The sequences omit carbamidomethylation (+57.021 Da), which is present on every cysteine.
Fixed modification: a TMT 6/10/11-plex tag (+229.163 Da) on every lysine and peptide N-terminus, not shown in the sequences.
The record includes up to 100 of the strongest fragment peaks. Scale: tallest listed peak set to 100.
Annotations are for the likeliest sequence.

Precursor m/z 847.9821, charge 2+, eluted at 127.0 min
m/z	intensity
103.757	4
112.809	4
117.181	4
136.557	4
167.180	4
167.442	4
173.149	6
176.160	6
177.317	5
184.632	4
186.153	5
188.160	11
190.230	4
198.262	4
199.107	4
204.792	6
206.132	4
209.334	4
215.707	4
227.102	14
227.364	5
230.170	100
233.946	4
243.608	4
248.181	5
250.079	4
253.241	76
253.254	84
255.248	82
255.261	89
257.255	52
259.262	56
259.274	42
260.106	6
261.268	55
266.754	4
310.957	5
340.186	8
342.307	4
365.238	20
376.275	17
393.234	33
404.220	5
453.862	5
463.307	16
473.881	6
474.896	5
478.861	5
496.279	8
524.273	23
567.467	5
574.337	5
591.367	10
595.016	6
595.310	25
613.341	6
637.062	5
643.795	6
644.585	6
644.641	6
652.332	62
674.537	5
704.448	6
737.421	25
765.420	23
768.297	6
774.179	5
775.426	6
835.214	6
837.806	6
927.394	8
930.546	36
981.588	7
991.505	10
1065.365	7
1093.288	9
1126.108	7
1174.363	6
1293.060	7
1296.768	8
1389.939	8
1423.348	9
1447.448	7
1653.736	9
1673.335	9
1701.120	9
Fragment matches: 230.170 (cleaved tag); 260.106 (int(MAG)); 340.186 (int(LPE)); 365.238 (a1); 376.275 (y1); 393.234 (b1); 463.307 (y2); 496.279 (a2); 524.273 (b2); 574.337 (y3-NH3); 591.367 (y3); 595.310 (b3); 652.332 (b4); 704.448 (y4); 737.421 (a5); 765.420 (b5); 930.546 (y6); 991.505 (b7)
Hits:
1. YMAGLPEIQSK: 99%
PTMs: only the fixed ones
Chemical formula: C71[13C]8H129N15[15N]2O21S
Error: +1.0 ppm
Intensity explained: 33%
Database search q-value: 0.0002

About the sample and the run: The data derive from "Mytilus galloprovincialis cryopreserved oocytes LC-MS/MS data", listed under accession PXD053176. This one is from Mytilus galloprovincialis. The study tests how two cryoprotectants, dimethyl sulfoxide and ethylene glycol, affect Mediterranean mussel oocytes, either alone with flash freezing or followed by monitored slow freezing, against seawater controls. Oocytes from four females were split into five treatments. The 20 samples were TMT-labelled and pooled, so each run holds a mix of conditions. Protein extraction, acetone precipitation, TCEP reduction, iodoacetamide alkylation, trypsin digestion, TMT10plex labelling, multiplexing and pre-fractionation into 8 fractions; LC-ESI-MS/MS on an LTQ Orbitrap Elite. Sample details: material: oocytes; multiplexed conditions: seawater control, DMSO 1.5 M, ethylene glycol 1.5 M, each cryoprotectant with flash freezing or monitored slow freezing; fraction: 6. The proteins were cleaved with trypsin. MS/MS acquired on LTQ Orbitrap Elite.